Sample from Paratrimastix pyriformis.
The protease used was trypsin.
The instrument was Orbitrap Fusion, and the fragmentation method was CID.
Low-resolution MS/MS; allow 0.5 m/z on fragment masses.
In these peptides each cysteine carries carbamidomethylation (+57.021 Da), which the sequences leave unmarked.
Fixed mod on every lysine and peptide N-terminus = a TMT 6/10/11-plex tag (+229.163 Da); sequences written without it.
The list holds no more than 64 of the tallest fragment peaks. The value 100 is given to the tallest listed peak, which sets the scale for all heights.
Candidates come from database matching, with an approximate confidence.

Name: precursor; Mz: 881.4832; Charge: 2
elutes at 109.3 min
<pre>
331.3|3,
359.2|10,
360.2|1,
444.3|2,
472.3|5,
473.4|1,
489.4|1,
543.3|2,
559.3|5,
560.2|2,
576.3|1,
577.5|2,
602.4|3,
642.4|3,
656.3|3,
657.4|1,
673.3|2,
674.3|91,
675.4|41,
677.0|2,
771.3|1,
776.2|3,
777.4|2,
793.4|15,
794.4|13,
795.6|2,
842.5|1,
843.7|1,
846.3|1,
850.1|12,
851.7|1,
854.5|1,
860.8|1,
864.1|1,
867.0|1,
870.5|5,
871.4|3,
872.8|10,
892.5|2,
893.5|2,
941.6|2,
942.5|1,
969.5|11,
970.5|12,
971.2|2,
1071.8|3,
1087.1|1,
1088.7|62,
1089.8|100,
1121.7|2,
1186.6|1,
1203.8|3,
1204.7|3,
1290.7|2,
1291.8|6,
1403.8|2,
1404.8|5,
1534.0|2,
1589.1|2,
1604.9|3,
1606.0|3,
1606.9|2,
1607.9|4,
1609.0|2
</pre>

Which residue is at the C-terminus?
R, that is, arginine.

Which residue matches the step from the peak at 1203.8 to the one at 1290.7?
The difference is 86.9, which corresponds to serine (S), residue mass 87.0.

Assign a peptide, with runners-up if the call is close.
{"ELSDPVVPASSYLR": 0.99}

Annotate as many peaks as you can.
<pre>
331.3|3 [a(1)],
359.2|10 [b(1)],
360.2|1 [b(1) isotope],
444.3|2 [a(2)],
472.3|5 [b(2)],
473.4|1 [b(2) isotope],
489.4|1 [?],
543.3|2 [?],
559.3|5 [b(3)],
560.2|2 [b(3) isotope],
576.3|1 [?],
577.5|2 [?],
602.4|3 [y(11)++],
642.4|3 [?],
656.3|3 [b(4)-H2O],
657.4|1 [b(4)-H2O isotope],
673.3|2 [?],
674.3|91 [b(4)],
675.4|41 [b(4) isotope],
677.0|2 [?],
771.3|1 [?],
776.2|3 [?],
777.4|2 [?],
793.4|15 [y(7)],
794.4|13 [?],
795.6|2 [?],
842.5|1 [?],
843.7|1 [?],
846.3|1 [?],
850.1|12 [?],
851.7|1 [?],
854.5|1 [?],
860.8|1 [?],
864.1|1 [?],
867.0|1 [?],
870.5|5 [b(6)],
871.4|3 [b(6) isotope],
872.8|10 [precursor-H2O++],
892.5|2 [?],
893.5|2 [?],
941.6|2 [a(7)],
942.5|1 [?],
969.5|11 [b(7)],
970.5|12 [?],
971.2|2 [?],
1071.8|3 [?],
1087.1|1 [?],
1088.7|62 [y(10)],
1089.8|100 [?],
1121.7|2 [?],
1186.6|1 [?],
1203.8|3 [y(11)],
1204.7|3 [?],
1290.7|2 [y(12)],
1291.8|6 [?],
1403.8|2 [y(13)],
1404.8|5 [?],
1534.0|2 [?],
1589.1|2 [?],
1604.9|3 [?],
1606.0|3 [?],
1606.9|2 [?],
1607.9|4 [?],
1609.0|2 [?]
</pre>

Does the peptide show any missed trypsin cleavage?
Zero missed sites.